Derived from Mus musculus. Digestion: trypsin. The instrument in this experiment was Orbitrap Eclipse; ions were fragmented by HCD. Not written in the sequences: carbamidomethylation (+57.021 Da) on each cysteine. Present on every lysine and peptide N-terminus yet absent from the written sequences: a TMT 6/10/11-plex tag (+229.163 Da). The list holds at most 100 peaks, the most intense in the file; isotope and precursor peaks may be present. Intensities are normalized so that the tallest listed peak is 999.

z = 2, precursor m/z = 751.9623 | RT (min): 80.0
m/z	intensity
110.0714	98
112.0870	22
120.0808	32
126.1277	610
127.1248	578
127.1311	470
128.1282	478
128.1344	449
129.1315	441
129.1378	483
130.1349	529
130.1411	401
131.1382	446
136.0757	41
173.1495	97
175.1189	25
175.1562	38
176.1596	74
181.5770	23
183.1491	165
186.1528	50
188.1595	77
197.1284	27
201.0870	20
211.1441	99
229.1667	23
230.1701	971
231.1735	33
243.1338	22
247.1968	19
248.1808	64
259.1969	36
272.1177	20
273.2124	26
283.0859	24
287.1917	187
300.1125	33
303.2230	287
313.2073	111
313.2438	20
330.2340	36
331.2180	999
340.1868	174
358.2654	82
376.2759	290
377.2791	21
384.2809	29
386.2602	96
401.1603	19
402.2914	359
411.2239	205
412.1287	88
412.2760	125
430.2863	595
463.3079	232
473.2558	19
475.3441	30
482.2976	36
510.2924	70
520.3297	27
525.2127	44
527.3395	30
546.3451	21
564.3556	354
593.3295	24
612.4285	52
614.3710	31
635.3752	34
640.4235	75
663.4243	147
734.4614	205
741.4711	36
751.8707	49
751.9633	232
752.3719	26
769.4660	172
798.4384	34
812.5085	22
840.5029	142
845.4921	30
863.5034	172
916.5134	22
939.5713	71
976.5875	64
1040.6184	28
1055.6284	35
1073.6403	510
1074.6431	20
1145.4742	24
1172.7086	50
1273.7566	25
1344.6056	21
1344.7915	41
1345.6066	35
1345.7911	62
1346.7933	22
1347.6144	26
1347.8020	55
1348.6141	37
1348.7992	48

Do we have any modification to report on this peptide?
No.

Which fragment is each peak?
reporter (126.1277), reporter (127.1248), reporter (127.1311), reporter (128.1282), reporter (128.1344), reporter (129.1315), reporter (129.1378), reporter (130.1349), reporter (130.1411), reporter (131.1382), PI-CO internal (183.1491), VP internal (197.1284), EA internal (201.0870), PI internal (211.1441), whole tag (230.1701), whole tag isotope (231.1735), IE internal (243.1338), a1 (303.2230), b1 (331.2180), PIE internal (340.1868), y1-H2O (358.2654), y1 (376.2759), y1 isotope (377.2791), a2 (402.2914), PIEA internal (411.2239), b2-H2O (412.2760), b2 (430.2863), y2 (463.3079), PIEAV internal (510.2924), b3 (527.3395), y3-H2O (546.3451), y3 (564.3556), a4 (612.4285), b4 (640.4235), y4 (663.4243), y5 (734.4614), a5 (741.4711), precursor++ (751.9633), b5 (769.4660), a6 (812.5085), b6 (840.5029), y6-H2O (845.4921), y6 (863.5034), b7 (939.5713), y7 (976.5875), b8 (1040.6184), y8-H2O (1055.6284), y8 (1073.6403), y8 isotope (1074.6431), y9 (1172.7086)

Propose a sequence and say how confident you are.
TVPIEAVTSK
Assignment confidence: confident, 99%

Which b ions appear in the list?
b1, b2, b3, b4, b5, b6, b7 and b8.

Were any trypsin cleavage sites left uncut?
The peptide contains none.